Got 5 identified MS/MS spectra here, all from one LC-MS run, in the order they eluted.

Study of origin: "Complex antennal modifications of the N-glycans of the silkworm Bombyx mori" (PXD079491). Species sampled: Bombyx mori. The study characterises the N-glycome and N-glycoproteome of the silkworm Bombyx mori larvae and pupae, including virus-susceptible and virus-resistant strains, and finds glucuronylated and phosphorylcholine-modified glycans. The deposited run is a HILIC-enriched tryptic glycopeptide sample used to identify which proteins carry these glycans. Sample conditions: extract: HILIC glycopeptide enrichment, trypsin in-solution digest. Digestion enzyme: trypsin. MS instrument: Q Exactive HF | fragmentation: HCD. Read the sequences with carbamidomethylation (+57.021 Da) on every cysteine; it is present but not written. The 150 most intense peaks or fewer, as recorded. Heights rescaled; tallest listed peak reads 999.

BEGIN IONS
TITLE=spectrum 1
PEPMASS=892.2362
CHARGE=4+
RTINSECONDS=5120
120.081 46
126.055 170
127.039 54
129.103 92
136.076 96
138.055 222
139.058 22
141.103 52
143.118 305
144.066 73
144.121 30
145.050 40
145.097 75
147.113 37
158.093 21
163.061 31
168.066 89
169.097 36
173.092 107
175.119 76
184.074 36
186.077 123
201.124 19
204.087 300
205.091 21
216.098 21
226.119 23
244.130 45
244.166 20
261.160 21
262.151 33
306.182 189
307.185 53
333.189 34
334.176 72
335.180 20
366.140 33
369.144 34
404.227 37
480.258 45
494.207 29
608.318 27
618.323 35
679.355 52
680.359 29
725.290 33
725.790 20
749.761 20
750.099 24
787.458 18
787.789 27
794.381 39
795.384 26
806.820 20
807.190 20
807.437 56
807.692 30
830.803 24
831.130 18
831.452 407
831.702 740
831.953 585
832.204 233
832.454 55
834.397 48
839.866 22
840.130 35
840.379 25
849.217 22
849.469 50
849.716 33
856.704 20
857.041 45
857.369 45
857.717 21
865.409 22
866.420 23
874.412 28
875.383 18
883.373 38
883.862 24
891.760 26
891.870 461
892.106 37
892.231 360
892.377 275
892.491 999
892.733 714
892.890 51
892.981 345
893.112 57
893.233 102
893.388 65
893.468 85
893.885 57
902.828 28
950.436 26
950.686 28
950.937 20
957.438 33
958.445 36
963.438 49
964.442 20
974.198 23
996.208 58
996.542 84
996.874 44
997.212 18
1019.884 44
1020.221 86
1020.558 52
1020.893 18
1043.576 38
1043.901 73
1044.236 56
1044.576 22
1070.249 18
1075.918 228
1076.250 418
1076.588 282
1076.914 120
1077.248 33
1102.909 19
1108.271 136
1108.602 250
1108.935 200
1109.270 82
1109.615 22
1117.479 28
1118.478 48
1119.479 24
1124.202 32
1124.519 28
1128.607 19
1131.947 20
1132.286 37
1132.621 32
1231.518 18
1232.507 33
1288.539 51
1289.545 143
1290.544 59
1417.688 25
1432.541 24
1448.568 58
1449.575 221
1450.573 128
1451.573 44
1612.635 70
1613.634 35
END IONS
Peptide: TAAPPAAGGVAHKPPRPRPPPAPAAGVLETDVDTQR [90%]
Fragment ions: {"175.12": "y1+", "404.23": "y3+", "618.32": "y5+", "834.40": "y7+", "963.44": "y8+", "996.21": "y29+++", "1019.88": "y30+++", "1075.92": "y32+++", "1108.27": "y33+++", "831.45": "y33++++", "1131.95": "y34+++", "849.22": "y34++++", "173.09": "b2+", "244.13": "b3+", "830.80": "b27+++", "158.09": "y1-NH3+", "226.12": "b3-H2O+", "145.10": "a2+", "892.23": "p++++", "831.13": "b27+++ iso1", "831.70": "y33++++ iso1", "831.95": "y33++++ iso2", "832.20": "y33++++ iso3", "849.47": "y34++++ iso1", "849.72": "y34++++ iso2", "964.44": "y8+ iso1", "996.54": "y29+++ iso1", "996.87": "y29+++ iso2", "997.21": "y29+++ iso3", "1020.22": "y30+++ iso1", "1020.56": "y30+++ iso2", "1020.89": "y30+++ iso3", "1076.25": "y32+++ iso1", "1076.59": "y32+++ iso2", "1076.91": "y32+++ iso3", "1108.60": "y33+++ iso1", "1108.94": "y33+++ iso2", "1109.27": "y33+++ iso3", "1132.29": "y34+++ iso1", "1132.62": "y34+++ iso2"}

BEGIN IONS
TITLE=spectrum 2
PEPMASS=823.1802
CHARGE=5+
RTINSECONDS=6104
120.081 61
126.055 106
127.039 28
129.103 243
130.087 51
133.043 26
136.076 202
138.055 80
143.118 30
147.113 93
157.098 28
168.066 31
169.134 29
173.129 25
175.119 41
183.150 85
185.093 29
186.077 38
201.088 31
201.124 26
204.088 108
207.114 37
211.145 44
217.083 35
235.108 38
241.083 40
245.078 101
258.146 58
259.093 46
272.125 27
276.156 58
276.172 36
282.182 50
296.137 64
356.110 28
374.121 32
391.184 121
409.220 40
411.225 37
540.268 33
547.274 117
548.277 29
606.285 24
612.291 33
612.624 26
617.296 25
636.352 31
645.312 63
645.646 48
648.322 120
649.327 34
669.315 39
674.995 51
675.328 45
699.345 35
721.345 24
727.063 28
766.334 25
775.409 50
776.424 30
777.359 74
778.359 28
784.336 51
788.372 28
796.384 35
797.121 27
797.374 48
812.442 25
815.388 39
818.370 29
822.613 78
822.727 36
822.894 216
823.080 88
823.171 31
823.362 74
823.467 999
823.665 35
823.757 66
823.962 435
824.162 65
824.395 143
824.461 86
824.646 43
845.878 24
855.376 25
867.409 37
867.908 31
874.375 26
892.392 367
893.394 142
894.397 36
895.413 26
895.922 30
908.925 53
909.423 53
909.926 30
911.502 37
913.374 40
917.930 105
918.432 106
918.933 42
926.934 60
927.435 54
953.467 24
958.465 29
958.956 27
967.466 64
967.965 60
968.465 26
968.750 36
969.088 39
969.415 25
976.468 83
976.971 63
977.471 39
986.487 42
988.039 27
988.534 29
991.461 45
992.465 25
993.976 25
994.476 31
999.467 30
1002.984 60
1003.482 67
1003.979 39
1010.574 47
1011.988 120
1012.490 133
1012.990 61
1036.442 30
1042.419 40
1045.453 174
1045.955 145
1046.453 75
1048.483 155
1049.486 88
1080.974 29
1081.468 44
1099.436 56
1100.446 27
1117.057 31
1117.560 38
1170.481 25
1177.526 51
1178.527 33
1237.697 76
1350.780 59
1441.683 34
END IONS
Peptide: FKAPETTATGNDASTTGTTVAPIAEEEDEEGVDETGVDEK [90%]
Fragment ions: {"147.11": "y1+", "276.16": "y2+", "391.18": "y3+", "547.27": "y5+", "648.32": "y6+", "777.36": "y7+", "892.39": "y8+", "991.46": "y9+", "1048.48": "y10+", "1177.53": "y11+", "1045.45": "y19++", "1080.97": "y20++", "276.17": "b2+", "617.30": "b12++", "797.37": "b16++", "926.93": "b19++", "976.47": "b20++", "1011.99": "b21++", "1117.06": "b23++", "129.10": "y1-H2O+", "130.09": "y1-NH3+", "258.15": "y2-H2O+", "874.38": "y8-H2O+", "1036.44": "y19-H2O++", "788.37": "b16-H2O++", "867.41": "b18-H2O++", "917.93": "b19-H2O++", "967.47": "b20-H2O++", "1002.98": "b21-H2O++", "157.10": "int GV", "173.13": "int TV-CO", "183.15": "int PI-CO", "201.09": "int AE", "201.12": "int TV", "211.15": "int PI", "217.08": "int ED-CO", "241.08": "int EE-H2O", "245.08": "int ED", "259.09": "int EE", "272.13": "int GVD", "282.18": "int API", "356.11": "int EED-H2O", "374.12": "int EED", "411.23": "int PIAE", "540.27": "int PIAEE", "669.32": "int PIAEEE", "120.08": "F immonium", "548.28": "y5+ iso1", "649.33": "y6+ iso1", "778.36": "y7+ iso1", "867.91": "b18-H2O++ iso1", "893.39": "y8+ iso1", "894.40": "y8+ iso2", "918.43": "b19-H2O++ iso1", "918.93": "b19-H2O++ iso2", "927.44": "b19++ iso1", "967.97": "b20-H2O++ iso1", "968.47": "b20-H2O++ iso2", "976.97": "b20++ iso1", "977.47": "b20++ iso2", "992.47": "y9+ iso1", "1003.48": "b21-H2O++ iso1", "1003.98": "b21-H2O++ iso2", "1012.49": "b21++ iso1", "1012.99": "b21++ iso2", "1045.96": "y19++ iso1", "1046.45": "y19++ iso2", "1049.49": "y10+ iso1", "1081.47": "y20++ iso1", "1117.56": "b23++ iso1", "1178.53": "y11+ iso1"}

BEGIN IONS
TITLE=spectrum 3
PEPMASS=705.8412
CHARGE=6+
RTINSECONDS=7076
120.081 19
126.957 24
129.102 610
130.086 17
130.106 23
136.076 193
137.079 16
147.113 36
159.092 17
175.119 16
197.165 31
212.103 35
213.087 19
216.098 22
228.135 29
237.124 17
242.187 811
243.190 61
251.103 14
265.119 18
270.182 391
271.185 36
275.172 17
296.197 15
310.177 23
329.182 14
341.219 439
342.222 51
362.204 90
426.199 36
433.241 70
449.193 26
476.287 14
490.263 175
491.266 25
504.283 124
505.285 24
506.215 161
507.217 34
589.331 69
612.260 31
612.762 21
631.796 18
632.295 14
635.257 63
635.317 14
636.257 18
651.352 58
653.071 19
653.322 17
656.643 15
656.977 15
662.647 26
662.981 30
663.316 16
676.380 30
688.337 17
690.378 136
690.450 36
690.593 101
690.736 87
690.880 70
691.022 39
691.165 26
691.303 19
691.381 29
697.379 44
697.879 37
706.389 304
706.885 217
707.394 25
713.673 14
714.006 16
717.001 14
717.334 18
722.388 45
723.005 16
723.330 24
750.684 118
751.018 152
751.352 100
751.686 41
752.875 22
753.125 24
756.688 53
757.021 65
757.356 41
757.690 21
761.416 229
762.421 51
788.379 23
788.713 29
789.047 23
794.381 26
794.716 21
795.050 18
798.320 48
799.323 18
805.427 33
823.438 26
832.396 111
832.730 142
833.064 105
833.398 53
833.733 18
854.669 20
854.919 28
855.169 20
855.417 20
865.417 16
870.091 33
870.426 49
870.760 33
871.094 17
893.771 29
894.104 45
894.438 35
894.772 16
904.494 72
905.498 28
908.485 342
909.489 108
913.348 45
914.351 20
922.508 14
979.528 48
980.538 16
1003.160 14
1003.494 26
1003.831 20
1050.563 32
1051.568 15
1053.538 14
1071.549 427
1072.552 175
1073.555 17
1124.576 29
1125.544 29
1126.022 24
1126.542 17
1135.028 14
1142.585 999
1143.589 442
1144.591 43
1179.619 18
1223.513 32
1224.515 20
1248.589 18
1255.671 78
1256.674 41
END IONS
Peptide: YRPDEQPSLRPHHDSSTYTINLALNTPNVDYEGGGCR [90%]
Fragment ions: {"175.12": "y1+", "449.19": "y4+", "506.22": "y5+", "635.26": "y6+", "798.32": "y7+", "913.35": "y8+", "1223.51": "y11+", "612.26": "y11++", "723.01": "b18+++", "756.69": "b19+++", "794.38": "b20+++", "832.40": "b21+++", "870.09": "b22+++", "893.77": "b23+++", "1003.16": "b26+++", "1126.02": "b19-NH3++", "136.08": "Y immonium", "137.08": "Y immonium iso1", "507.22": "y5+ iso1", "612.76": "y11++ iso1", "636.26": "y6+ iso1", "757.02": "b19+++ iso1", "757.36": "b19+++ iso2", "757.69": "b19+++ iso3", "794.72": "b20+++ iso1", "795.05": "b20+++ iso2", "799.32": "y7+ iso1", "832.73": "b21+++ iso1", "833.06": "b21+++ iso2", "833.40": "b21+++ iso3", "870.43": "b22+++ iso1", "870.76": "b22+++ iso2", "871.09": "b22+++ iso3", "894.10": "b23+++ iso1", "894.44": "b23+++ iso2", "894.77": "b23+++ iso3", "914.35": "y8+ iso1", "1003.49": "b26+++ iso1", "1003.83": "b26+++ iso2", "1224.52": "y11+ iso1"}

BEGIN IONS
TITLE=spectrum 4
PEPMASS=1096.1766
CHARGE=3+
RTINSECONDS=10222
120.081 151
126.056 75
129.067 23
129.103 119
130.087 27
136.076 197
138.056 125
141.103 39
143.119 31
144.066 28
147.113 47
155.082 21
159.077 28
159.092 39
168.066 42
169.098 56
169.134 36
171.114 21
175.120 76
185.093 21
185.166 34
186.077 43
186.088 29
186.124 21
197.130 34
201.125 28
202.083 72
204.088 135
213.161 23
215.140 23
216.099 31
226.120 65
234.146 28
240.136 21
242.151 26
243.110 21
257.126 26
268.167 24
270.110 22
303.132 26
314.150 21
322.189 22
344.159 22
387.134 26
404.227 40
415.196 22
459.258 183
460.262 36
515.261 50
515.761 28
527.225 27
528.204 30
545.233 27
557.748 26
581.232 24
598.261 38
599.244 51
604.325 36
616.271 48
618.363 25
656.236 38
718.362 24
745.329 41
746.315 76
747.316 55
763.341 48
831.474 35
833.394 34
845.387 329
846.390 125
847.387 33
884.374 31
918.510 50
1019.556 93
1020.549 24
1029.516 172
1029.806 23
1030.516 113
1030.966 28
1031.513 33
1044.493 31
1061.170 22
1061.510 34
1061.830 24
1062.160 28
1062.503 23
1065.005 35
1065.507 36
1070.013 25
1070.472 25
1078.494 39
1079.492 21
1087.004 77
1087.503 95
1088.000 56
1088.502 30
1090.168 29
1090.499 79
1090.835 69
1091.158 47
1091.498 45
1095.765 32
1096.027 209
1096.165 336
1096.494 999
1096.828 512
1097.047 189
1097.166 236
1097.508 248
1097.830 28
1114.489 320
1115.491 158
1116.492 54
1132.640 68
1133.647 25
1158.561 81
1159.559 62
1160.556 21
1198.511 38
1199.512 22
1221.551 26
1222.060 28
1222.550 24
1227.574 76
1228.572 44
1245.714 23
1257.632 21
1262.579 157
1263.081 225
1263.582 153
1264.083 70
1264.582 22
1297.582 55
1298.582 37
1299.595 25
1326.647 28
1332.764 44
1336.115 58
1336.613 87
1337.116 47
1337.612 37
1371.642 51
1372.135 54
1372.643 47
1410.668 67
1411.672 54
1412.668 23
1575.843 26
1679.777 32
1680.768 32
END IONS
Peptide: SNTGGQAFPQCVFDHWQVLPGDPCEPQSK [90%]
Fragment ions: {"147.11": "y1+", "234.15": "y2+", "459.26": "y4+", "845.39": "y7+", "1114.49": "y10+", "557.75": "y10++", "1227.57": "y11+", "1326.65": "y12+", "1070.01": "y18++", "1262.58": "y21++", "1336.12": "y22++", "1371.64": "y23++", "202.08": "b2+", "303.13": "b3+", "545.23": "b6+", "616.27": "b7+", "763.34": "b8+", "1087.00": "b19++", "1221.55": "b22++", "129.10": "y1-H2O+", "130.09": "y1-NH3+", "527.23": "b6-H2O+", "528.20": "b6-NH3+", "598.26": "b7-H2O+", "599.24": "b7-NH3+", "745.33": "b8-H2O+", "746.32": "b8-NH3+", "1078.49": "b19-NH3++", "1090.17": "p-H2O+++", "1090.50": "p-NH3+++", "1096.17": "p+++", "155.08": "int PG", "159.08": "int TG", "185.17": "int VL-CO", "186.09": "int GQ", "213.16": "int VL", "216.10": "int NT", "226.12": "int PQ", "243.11": "int GGQ", "257.13": "int GQA", "268.17": "int LPG", "270.11": "int PGD", "314.15": "int GGQA", "344.16": "int TGGQ", "387.13": "int PCE", "656.24": "int PGDPCE", "747.32": "int PQCVFD", "120.08": "F immonium", "159.09": "W immonium", "460.26": "y4+ iso1", "846.39": "y7+ iso1", "847.39": "y7+ iso2", "1087.50": "b19++ iso1", "1088.00": "b19++ iso2", "1088.50": "b19++ iso3", "1090.84": "p-NH3+++ iso1", "1096.49": "p+++ iso1", "1096.83": "p+++ iso2", "1097.17": "p+++ iso3", "1115.49": "y10+ iso1", "1116.49": "y10+ iso2", "1222.06": "b22++ iso1", "1228.57": "y11+ iso1", "1263.08": "y21++ iso1", "1263.58": "y21++ iso2", "1264.08": "y21++ iso3", "1336.61": "y22++ iso1", "1337.12": "y22++ iso2", "1337.61": "y22++ iso3", "1372.14": "y23++ iso1", "1372.64": "y23++ iso2"}

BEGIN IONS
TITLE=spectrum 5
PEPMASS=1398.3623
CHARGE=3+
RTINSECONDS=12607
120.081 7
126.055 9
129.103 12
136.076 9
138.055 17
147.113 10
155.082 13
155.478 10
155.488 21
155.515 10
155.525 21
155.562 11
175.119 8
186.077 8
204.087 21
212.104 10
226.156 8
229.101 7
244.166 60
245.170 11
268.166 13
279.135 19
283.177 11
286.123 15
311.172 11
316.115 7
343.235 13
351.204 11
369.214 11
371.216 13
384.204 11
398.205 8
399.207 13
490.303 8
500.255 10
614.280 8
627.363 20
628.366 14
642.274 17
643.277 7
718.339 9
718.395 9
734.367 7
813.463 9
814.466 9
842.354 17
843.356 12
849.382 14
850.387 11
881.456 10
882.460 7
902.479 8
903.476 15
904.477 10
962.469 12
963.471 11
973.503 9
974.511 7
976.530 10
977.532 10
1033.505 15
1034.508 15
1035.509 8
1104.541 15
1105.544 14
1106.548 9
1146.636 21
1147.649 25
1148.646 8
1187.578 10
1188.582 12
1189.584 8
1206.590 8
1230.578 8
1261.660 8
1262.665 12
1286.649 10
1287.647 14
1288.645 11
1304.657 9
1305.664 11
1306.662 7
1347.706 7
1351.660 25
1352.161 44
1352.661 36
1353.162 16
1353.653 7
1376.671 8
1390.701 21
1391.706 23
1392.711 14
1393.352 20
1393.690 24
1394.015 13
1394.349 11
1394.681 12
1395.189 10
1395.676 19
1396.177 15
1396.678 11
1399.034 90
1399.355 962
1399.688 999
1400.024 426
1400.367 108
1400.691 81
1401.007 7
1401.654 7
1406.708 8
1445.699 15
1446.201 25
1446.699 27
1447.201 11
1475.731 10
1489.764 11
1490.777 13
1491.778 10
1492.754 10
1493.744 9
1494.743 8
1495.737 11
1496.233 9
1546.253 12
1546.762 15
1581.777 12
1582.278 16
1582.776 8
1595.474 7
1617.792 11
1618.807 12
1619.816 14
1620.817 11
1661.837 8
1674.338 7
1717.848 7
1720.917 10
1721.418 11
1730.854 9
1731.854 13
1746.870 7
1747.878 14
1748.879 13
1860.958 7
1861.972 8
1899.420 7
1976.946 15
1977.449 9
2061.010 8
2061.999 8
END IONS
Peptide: MPGITSFDLAATVTSPGGVSEDAEIQEVEDGLYSVHFVPK [99%]
Fragment ions: {"147.11": "y1+", "244.17": "y2+", "343.24": "y3+", "490.30": "y4+", "627.36": "y5+", "813.46": "y7+", "976.53": "y8+", "1146.64": "y10+", "1261.66": "y11+", "1390.70": "y12+", "1489.76": "y13+", "1746.87": "y15+", "229.10": "b2+", "286.12": "b3+", "399.21": "b4+", "500.26": "b5+", "849.38": "b8+", "962.47": "b9+", "1033.51": "b10+", "1104.54": "b11+", "1304.66": "b13+", "129.10": "y1-H2O+", "226.16": "y2-H2O+", "1187.58": "b12-H2O+", "1286.65": "b13-H2O+", "212.10": "int PGG", "268.17": "int PGI", "311.17": "int PGGV", "316.12": "int EDA", "369.21": "int PGIT", "384.20": "int VHF", "398.21": "int PGGVS", "120.08": "F immonium", "136.08": "Y immonium", "245.17": "y2+ iso1", "628.37": "y5+ iso1", "850.39": "b8+ iso1", "963.47": "b9+ iso1", "977.53": "y8+ iso1", "1034.51": "b10+ iso1", "1035.51": "b10+ iso2", "1105.54": "b11+ iso1", "1106.55": "b11+ iso2", "1147.65": "y10+ iso1", "1148.65": "y10+ iso2", "1188.58": "b12-H2O+ iso1", "1189.58": "b12-H2O+ iso2", "1262.67": "y11+ iso1", "1287.65": "b13-H2O+ iso1", "1288.65": "b13-H2O+ iso2", "1305.66": "b13+ iso1", "1306.66": "b13+ iso2", "1391.71": "y12+ iso1", "1392.71": "y12+ iso2", "1490.78": "y13+ iso1", "1491.78": "y13+ iso2", "1747.88": "y15+ iso1", "1748.88": "y15+ iso2"}